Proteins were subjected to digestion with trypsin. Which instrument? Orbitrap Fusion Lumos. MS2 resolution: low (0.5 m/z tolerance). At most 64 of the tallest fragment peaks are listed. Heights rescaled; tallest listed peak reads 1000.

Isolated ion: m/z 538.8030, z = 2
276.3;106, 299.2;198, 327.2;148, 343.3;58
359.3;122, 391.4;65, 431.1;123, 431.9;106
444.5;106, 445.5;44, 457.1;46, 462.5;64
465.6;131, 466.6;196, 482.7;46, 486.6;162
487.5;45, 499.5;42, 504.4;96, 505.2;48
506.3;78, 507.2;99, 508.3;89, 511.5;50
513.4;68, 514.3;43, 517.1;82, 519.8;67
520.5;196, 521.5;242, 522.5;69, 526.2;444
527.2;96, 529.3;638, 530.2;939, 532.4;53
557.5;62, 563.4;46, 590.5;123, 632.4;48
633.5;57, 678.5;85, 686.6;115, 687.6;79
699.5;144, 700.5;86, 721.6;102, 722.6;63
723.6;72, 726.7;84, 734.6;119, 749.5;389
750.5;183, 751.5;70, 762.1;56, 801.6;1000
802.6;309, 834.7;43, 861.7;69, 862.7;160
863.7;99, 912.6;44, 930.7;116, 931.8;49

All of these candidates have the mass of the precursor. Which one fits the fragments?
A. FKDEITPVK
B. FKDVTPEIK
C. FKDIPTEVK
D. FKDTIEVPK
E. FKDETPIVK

Candidate A.

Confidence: firm, 99%
Peak labels: 276.3 = b2 | 343.3 = y3 | 391.4 = b3 | 444.5 = y4 | 445.5 = y4 13C | 465.6 = y8++ | 520.5 = b4 | 530.2 = parent-H2O++ | 557.5 = y5 | 633.5 = b5 | 686.6 = y6 | 734.6 = b6 | 801.6 = y7 | 802.6 = y7 13C | 930.7 = b8 | 931.8 = b8 13C